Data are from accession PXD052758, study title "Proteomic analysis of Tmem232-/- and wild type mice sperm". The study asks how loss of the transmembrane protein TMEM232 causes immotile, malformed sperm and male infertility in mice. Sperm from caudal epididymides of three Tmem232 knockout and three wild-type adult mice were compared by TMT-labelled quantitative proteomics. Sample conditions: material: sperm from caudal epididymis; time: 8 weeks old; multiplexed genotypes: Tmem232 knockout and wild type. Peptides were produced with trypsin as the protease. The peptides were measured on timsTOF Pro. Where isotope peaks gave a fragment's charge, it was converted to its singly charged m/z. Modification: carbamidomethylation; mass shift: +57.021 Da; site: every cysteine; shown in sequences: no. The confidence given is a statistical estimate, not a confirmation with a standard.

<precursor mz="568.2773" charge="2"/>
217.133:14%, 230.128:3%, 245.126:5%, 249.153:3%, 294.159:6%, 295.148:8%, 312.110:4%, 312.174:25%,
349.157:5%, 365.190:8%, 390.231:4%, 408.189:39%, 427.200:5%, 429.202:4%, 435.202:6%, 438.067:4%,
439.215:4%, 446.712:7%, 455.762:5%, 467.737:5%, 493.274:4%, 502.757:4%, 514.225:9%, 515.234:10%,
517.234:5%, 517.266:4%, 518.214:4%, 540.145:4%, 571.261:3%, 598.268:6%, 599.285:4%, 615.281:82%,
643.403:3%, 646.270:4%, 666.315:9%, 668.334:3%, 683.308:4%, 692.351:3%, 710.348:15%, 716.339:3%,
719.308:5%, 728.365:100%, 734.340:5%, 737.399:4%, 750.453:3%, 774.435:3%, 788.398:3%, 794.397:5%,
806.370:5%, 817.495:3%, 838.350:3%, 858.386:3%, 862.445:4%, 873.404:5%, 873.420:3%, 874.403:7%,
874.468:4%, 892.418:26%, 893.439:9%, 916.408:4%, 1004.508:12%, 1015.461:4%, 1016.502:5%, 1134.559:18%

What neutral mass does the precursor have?
Computed: 1134.540 Da. Method: (m/z − 1.00728) × 2.

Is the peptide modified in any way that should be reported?
No modifications to list.

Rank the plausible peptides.
MLYLTSDHR
Conf.: almost certain

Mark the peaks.
y2 = 312.174, y3 = 427.200, y4 = 514.225, y5 = 615.281, y6 = 728.365, y8 = 1004.508, y8(2+) = 502.757, b2 = 245.126, b3 = 408.189, y2-17 = 295.148, y6-18 = 710.348, y7-18 = 873.420, y7-17 = 874.403, b7-18 = 806.370, a2 = 217.133

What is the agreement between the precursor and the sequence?
Since the calculated m/z is 568.2819, the error works out to -8.0 ppm.